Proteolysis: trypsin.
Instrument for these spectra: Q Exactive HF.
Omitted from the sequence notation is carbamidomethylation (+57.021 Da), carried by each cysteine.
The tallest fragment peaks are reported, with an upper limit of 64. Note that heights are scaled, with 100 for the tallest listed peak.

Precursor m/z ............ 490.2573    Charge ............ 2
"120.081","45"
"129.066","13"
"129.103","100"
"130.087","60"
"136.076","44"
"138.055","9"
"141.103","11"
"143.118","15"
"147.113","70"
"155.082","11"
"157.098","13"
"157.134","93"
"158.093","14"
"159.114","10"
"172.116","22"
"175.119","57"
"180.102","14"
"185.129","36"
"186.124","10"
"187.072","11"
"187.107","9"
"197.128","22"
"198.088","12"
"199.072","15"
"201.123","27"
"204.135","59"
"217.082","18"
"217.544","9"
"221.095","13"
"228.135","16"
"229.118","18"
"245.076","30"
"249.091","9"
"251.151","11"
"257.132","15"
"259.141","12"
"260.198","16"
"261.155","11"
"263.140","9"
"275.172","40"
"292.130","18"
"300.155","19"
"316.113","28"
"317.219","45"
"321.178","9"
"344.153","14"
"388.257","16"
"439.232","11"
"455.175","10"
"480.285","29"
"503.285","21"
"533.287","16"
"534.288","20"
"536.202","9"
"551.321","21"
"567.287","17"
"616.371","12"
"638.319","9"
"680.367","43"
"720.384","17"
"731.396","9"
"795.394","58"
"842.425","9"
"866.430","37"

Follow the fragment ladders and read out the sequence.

In neutral form, the 2+ precursor at m/z 490.2573 has a mass of 978.500 Da.

The y series goes from the C-terminus, and its starting value is water plus a proton (19.018):
y1 147.113: +128.095 = K
y2 260.198: +113.085 = L/I
y3 317.219: +57.021 = G
y4 480.285: +163.066 = Y
y5 551.321: +71.036 = A
y6 680.367: +129.046 = E
y7 795.394: +115.027 = D
y8 866.430: +71.036 = A
Taking the last y ion from MH+ leaves 113.08 = L/I

b series | from N-terminus | start H+ (1.007):
b2 185.129: +184.122 = perhaps A + L/I (order unknown)
b3 300.155: +115.026 = D

This spectrum was matched to LADEAYGLK, which has a computed mass of 978.502 Da. The ladders do not distinguish L from I.

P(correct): 98%
Peak labels: y1-18 129.103; y1-17 130.087; Imm-Y 136.076; y1 147.113; a2 157.134; b2 185.129; y2 260.198; int. AYG 292.130; b3 300.155; int. ADE 316.113; y3 317.219; y4 480.285; y5-17 534.288; y5 551.321; y6 680.367; y7 795.394; y8 866.430